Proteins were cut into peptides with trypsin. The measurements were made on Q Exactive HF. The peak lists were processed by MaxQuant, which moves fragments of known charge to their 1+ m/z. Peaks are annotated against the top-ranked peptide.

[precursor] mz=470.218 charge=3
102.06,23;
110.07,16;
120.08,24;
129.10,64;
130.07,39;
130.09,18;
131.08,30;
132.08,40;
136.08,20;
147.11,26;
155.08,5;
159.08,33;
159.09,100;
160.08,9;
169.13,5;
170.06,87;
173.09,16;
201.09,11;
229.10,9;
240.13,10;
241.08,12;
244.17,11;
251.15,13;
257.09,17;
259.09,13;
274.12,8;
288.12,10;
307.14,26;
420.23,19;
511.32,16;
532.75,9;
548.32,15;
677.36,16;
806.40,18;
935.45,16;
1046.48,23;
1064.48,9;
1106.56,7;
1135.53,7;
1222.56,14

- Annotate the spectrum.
  imm. E = 102.06, y1-H2O = 129.10, y1-NH3 = 130.09, y1 = 147.11, imm. W = 159.09, b2 = 274.12, y2 = 307.14, y3 = 420.23, y8 2+ = 532.75, y4 = 548.32, y5 = 677.36, y6 = 806.40, y7 = 935.45, y8-H2O = 1046.48, y8 = 1064.48, y9 = 1135.53, y10 = 1222.56

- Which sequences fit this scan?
  WSAEEEEKLC[Carbamidomethyl]K
Probability: 99%

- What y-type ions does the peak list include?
  y1, y2, y3, y4, y5, y6, y7, y8, y9 and y10.